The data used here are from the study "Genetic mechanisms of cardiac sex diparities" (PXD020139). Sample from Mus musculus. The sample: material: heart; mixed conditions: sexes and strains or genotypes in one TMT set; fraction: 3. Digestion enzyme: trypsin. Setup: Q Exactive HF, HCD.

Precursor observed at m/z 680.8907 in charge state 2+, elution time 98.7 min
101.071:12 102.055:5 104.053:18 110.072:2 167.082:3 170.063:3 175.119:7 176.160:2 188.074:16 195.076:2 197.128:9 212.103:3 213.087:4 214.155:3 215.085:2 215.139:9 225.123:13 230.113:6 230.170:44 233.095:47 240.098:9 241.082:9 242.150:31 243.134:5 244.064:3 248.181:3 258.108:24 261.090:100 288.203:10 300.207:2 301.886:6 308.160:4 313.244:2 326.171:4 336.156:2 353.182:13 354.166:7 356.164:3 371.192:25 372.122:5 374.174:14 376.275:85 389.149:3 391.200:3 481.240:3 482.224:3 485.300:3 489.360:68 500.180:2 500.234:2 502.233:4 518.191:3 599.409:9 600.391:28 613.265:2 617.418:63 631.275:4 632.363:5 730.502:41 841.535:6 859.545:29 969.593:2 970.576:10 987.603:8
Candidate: MELQEIQLK[TMT6plex] (0.50); alternatively MEIQEIQLK[TMT6plex] (0.50)
Observed mass: 1359.767 Da
Identified fragments under the best match: Q immonium = 101.071 | E immonium = 102.055 | M immonium = 104.053 | int. LQ-CO = 214.155 | int. EL-CO = 215.139 | int. EL-H2O = 225.123 | int. QE-CO = 230.113 | tag ion = 230.170 | a2+ = 233.095 | int. QE-H2O = 240.098 | int. LQ = 242.150 | int. EL = 243.134 | int. QE = 258.108 | b2+ = 261.090 | int. ELQ-H2O = 353.182 | b3-H2O+ = 356.164 | int. ELQ = 371.192 | b3+ = 374.174 | y1+ = 376.275 | y6-H2O++ = 485.300 | y2+ = 489.360 | int. ELQE = 500.234 | b4+ = 502.233 | y3-H2O+ = 599.409 | y3-NH3+ = 600.391 | b5-H2O+ = 613.265 | y3+ = 617.418 | b5+ = 631.275 | y4+ = 730.502 | y5-H2O+ = 841.535 | y5+ = 859.545 | y6-H2O+ = 969.593 | y6-NH3+ = 970.576 | y6+ = 987.603